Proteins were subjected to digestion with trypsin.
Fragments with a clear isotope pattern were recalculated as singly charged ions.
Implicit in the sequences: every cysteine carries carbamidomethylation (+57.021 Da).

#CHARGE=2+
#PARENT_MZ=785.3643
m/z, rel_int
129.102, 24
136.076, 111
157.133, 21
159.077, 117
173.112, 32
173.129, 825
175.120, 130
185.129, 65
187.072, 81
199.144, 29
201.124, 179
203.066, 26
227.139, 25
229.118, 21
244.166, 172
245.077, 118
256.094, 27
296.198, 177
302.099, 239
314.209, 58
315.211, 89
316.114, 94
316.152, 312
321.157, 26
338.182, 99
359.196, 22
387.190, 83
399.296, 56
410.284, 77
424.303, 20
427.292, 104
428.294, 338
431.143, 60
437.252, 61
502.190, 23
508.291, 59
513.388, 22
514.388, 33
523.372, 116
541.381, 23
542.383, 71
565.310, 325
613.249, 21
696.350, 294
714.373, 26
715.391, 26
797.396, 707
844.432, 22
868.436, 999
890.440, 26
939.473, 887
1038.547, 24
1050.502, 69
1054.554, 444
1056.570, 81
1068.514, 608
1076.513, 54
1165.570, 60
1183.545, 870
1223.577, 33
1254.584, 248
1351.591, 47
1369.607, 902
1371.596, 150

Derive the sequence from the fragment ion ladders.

The precursor, m/z 785.3643 with charge state 2+, has neutral mass 1568.714 Da.

From the C-terminus, the y series, with water plus one proton (19.018) as its origin:
y1 175.120: +156.102 = R
y2 338.182: +163.062 = Y
y3 437.252: +99.070 = V
y4 508.291: +71.039 = A
y5 565.310: +57.019 = G
y6 696.350: +131.040 = M
y7 797.396: +101.046 = T
y8 868.436: +71.040 = A
y9 939.473: +71.037 = A
y10 1068.514: +129.041 = E
y11 1183.545: +115.031 = D
y12 1254.584: +71.039 = A
y13 1369.607: +115.023 = maybe D
Remainder from the last y ion to MH+: 200.11 = a mass that would fit L/I + S, or T + V

Take a proton (1.007) as the start and read the b series from the N-terminus:
b2 201.124: +200.117 = a mass that would fit L/I + S, or T + V
b3 316.152: +115.028 = maybe D
b4 387.190: +71.038 = A

Result: {200.117}{115.028}ADEAATMGAVYR, incomplete where a mass is shown.

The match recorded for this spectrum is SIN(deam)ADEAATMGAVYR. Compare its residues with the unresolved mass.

200.117: SI, 200.116 by calculation
115.028: N(deam), 115.027 by calculation
Total: 1568.714 Da calculated, 1568.714 Da from the precursor.

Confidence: near certain
Assigned peaks: {"136.076": "Y immonium", "159.077": "int(N(deam)A-CO)", "173.129": "a2", "175.120": "y1", "187.072": "int(N(deam)A)", "201.124": "b2", "229.118": "int(IN(deam))", "245.077": "int(DE)", "302.099": "int(N(deam)AD)", "316.114": "int(ADE)", "316.152": "b3", "321.157": "y2-NH3", "338.182": "y2", "359.196": "a4", "387.190": "b4", "431.143": "int(N(deam)ADE)", "437.252": "y3", "508.291": "y4", "565.310": "y5", "613.249": "b6-H2O", "696.350": "y6", "797.396": "y7", "868.436": "y8", "939.473": "y9", "1050.502": "y10-H2O", "1068.514": "y10", "1183.545": "y11", "1254.584": "y12", "1351.591": "y13-H2O", "1369.607": "y13"}